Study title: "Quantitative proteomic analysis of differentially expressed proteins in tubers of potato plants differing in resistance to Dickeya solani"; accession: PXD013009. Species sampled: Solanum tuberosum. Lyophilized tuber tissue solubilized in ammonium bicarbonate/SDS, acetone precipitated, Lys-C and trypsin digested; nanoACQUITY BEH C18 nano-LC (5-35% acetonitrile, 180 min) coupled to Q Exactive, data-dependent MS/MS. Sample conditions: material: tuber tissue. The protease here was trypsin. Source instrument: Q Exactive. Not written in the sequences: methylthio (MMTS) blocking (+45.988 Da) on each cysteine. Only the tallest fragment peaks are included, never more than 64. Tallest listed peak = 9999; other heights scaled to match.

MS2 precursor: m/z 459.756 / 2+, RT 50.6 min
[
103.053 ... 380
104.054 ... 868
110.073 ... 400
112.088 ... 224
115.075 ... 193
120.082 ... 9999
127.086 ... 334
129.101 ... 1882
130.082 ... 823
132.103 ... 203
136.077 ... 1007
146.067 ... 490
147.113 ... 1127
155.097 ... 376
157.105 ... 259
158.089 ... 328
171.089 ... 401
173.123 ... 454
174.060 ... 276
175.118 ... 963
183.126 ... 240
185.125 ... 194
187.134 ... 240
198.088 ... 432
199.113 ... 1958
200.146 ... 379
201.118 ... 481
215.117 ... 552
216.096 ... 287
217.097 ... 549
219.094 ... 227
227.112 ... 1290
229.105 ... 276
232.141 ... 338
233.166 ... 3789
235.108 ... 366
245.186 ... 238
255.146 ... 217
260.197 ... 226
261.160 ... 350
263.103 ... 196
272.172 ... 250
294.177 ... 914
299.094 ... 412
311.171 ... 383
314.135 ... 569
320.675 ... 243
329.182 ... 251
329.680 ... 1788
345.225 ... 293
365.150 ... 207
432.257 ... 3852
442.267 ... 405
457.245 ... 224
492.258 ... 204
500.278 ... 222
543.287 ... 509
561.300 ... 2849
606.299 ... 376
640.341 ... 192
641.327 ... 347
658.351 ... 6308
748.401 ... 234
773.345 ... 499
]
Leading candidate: FIPESIGR
Est. probability: 0.99
Formula: C42H67N11O12; Theoretical neutral mass: 917.4971 Da; Intensity explained: 60%; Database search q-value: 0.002; Order taken from the database: F1-I2
Fragment ions: imm(R-NH3) = 112.088, imm(F) = 120.082, y_1 = 175.118, y_2-NH3 = 215.117, y_2 = 232.141, a_2 = 233.166, b_2 = 261.160, PES internal = 314.135, y_6-H2O 2+ = 320.675, y_6 2+ = 329.680, y_3 = 345.225, y_4 = 432.257, y_5-H2O = 543.287, y_5 = 561.300, y_6-H2O = 640.341, y_6-NH3 = 641.327, y_6 = 658.351